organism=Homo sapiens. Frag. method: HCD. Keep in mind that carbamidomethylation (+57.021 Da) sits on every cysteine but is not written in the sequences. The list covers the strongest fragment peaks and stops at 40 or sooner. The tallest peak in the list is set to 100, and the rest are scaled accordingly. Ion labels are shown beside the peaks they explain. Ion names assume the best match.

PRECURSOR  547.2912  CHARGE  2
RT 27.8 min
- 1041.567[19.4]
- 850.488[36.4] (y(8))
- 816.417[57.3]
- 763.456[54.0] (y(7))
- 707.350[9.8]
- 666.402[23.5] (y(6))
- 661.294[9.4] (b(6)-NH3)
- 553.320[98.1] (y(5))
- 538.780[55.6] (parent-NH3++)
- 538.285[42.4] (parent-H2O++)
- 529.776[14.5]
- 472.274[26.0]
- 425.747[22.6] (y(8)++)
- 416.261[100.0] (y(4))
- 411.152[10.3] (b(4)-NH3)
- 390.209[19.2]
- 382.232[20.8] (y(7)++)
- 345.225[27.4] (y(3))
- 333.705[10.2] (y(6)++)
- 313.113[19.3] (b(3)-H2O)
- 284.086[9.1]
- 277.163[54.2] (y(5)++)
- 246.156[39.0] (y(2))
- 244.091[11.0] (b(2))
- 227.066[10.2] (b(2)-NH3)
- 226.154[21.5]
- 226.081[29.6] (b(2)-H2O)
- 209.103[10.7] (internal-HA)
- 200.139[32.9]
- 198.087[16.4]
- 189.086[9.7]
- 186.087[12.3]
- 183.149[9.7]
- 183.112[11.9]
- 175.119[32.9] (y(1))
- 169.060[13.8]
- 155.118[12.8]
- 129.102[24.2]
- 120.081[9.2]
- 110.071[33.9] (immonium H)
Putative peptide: QDSPLHAVAR
Chance of being right: 99%
PTMs: none | Elemental formula: C46H76N16O15 | Monoisotopic mass: 1092.5676 Da | Error: +0.2 ppm | Taxon: Homo sapiens | Precursor neutral mass: 1092.568 Da | Order not shown by the fragments: Q1-D2